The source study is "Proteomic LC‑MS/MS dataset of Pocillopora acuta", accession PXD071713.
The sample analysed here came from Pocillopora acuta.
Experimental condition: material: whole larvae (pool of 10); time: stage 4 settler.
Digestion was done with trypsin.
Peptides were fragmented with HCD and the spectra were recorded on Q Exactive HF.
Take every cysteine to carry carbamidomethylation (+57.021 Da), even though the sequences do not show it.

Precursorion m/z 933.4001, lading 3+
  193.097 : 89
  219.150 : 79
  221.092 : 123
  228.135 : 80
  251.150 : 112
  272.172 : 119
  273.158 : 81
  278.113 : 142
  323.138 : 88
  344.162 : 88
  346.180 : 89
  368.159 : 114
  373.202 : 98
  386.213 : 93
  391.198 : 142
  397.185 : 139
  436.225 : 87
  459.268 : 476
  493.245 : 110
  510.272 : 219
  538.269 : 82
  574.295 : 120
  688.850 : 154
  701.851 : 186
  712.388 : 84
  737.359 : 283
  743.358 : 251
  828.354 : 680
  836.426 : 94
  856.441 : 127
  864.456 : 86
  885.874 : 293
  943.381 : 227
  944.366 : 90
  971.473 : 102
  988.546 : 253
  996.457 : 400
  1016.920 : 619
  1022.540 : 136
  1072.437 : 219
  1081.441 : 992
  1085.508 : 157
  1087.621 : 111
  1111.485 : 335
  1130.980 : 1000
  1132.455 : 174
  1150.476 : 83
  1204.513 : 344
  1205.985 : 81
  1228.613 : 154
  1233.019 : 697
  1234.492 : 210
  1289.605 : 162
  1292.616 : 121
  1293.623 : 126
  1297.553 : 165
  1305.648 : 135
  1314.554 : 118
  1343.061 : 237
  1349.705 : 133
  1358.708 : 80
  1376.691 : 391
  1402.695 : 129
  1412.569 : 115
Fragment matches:
* 346.180 = y3 +NGR
* 459.268 = y4 +L
* 574.295 = y5 +D
* 737.359 = y6 +Y
* 836.426 = y7 +V
* 996.457 = y8 +C
* 1111.485 = y9 +D
* 1297.553 = y11 +AD
* 1412.569 = y12 +D
* 828.354 = y14(2+) +SR
* 885.874 = y15(2+) +D
* 943.381 = y16(2+) +D
* 1016.920 = y17(2+) +F
* 1081.441 = y18(2+) +E
* 1130.980 = y19(2+) +V
* 1204.513 = y20(2+) +F
* 1233.019 = y21(2+) +G
* 1314.554 = y22(2+) +Y
* 1343.061 = y23(2+) +G
* 391.198 = b4
* 538.269 = b5 +F
* 1072.437 = y18-H2O(2+)
* 510.272 = a5
* 193.097 = GY-CO internal
* 221.092 = GY internal
* 228.135 = LN internal
* 278.113 = GYG internal
* 368.159 = YGF internal
ID: LGYGFVEFDDSRDADDCVYDLNGR
Confidence: 99%
Modifications: only the fixed ones | Elemental formula: C120H172N32O44S | Theoretical neutral mass: 2797.1926 Da | Precursor mass error: -5.0 ppm | Bond coverage: 19 of 23